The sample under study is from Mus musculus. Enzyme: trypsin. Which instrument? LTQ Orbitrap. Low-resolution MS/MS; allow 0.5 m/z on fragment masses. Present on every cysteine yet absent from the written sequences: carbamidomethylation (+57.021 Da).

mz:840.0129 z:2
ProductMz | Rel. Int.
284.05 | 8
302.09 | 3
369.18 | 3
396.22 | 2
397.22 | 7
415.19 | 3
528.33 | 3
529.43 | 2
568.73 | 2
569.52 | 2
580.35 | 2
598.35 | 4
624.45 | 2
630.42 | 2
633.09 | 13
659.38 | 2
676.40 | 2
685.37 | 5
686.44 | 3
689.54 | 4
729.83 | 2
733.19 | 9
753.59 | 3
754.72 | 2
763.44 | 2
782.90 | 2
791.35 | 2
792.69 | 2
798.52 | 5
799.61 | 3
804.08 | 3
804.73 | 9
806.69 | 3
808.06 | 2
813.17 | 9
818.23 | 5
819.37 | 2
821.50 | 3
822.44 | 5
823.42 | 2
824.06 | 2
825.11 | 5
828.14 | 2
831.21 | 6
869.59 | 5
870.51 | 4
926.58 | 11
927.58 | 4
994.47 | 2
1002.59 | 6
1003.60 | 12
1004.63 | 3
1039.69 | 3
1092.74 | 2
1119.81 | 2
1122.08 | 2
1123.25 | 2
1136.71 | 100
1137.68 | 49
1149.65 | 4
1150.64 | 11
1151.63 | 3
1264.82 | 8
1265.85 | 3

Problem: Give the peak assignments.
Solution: [(598.35, "y5"), (685.37, "y6"), (798.52, "y7"), (869.59, "y8"), (926.58, "y9"), (1039.69, "y10"), (1136.71, "y11"), (1264.82, "y12"), (633.09, "y12²⁺"), (689.54, "y13²⁺"), (733.19, "y14²⁺"), (302.09, "b3"), (415.19, "b4"), (753.59, "b7"), (580.35, "y5-H2O"), (284.05, "b3-H2O"), (397.22, "b4-H2O"), (831.21, "precursor-H2O²⁺"), (686.44, "y6 M+1"), (754.72, "b7 M+1"), (870.51, "y8 M+1"), (927.58, "y9 M+1"), (1137.68, "y11 M+1"), (1265.85, "y12 M+1")]

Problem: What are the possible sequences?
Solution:
  TLSIKPLGAISPVLNR | firm

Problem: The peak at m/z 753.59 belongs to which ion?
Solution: The signal at m/z 753.59 corresponds to b7, namely the first 7 residues (TLSIKPL), charge 1+.

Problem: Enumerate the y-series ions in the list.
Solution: y5, y6, y7, y8, y9, y10, y11, y12, y13 and y14.

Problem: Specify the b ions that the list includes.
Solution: b3, b4 and b7.